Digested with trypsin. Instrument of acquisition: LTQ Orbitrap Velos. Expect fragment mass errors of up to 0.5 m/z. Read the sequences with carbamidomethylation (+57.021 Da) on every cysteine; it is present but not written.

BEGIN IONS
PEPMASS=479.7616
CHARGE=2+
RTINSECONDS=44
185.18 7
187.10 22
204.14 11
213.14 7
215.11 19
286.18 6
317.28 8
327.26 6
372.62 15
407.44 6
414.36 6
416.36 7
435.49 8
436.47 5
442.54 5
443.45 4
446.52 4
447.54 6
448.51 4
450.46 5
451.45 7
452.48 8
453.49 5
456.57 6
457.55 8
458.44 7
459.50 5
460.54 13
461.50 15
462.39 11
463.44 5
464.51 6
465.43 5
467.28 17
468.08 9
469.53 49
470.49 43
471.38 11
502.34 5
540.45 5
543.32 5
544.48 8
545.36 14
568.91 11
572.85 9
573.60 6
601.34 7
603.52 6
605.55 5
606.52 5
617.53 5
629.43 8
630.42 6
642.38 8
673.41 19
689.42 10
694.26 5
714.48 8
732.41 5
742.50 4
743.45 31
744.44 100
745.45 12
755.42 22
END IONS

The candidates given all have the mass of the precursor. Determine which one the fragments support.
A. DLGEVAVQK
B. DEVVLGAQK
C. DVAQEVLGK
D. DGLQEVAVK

Result: C, DVAQEVLGK.

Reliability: 0.99
Peak identities:
187.10	a2 or y2-NH3
204.14	y2
215.11	b2
286.18	b3
317.28	y3
416.36	y4
543.32	b5
545.36	y5
642.38	b6
673.41	y6
744.44	y7
745.45	y7 13C
755.42	b7